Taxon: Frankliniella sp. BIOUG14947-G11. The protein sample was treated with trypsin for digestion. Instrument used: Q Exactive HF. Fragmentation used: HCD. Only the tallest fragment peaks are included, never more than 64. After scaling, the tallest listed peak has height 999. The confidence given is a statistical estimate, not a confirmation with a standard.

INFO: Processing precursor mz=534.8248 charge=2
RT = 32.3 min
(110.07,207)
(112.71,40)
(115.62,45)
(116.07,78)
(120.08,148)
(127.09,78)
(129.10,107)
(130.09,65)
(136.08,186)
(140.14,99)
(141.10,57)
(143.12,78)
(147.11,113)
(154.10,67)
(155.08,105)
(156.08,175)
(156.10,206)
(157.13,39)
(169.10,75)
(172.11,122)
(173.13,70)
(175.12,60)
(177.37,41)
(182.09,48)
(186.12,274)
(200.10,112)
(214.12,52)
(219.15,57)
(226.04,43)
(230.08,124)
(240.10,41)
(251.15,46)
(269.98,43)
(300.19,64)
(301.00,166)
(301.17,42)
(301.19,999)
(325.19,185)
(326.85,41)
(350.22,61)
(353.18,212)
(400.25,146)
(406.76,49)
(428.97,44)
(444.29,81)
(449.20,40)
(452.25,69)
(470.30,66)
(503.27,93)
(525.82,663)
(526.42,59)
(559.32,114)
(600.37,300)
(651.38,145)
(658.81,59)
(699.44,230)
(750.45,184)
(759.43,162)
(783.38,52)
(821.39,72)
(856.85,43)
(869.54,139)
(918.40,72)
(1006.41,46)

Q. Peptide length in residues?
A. Its length is 10 residues.

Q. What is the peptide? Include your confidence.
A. QAGLVK[Lactyl]VPGK
Assignment confidence: probable

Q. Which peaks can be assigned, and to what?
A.
ion	m/z
y3	301.19
p-H2O++	525.82
y5	600.37
y2-H2O	186.12
y6	699.44
b4-NH3	353.18
b7-H2O	750.45
y4	400.25
b6-H2O	651.38
y8	869.54
a2	172.11
y1	147.11
b2	200.10
y1-H2O	129.10
int(PG)	155.08
int(PG-CO)	127.09
b5-NH3	452.25
y1-NH3	130.09
int(VK[Lactyl])	300.19
y6++	350.22
y7++	406.76
b2-H2O	182.09
b3-NH3	240.10

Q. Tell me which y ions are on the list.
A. y1, y3, y4, y5, y6, y7 and y8.

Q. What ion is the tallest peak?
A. Assignment for m/z 301.19: y3, i.e. the last 3 residues (PGK), charge 1+.

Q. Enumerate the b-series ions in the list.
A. b2.

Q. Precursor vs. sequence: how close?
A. m/z calculated: 534.8242. Resulting error: +1.1 ppm.